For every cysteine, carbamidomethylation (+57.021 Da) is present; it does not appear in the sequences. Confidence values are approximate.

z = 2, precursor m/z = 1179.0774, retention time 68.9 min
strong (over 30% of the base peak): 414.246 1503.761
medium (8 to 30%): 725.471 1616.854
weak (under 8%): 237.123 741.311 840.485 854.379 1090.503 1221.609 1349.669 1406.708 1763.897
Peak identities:
y15	1503.761
y4	414.246
y16	1616.854
y7	725.471
b6	741.311
y14	1406.708
a2	237.123
y11	1221.609
y13	1349.669
y17	1763.897
b7	854.379
y8	840.485
Candidate sequences:
1. TYEAEFLPGGAHEDDVIVPAAR, 90%
Explained intensity: 97%; Observed mass: 2356.140 Da

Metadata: Sample origin: Microbacterium sp. The sample: strain: HG3. Digest: trypsin. MS used: Q Exactive HF.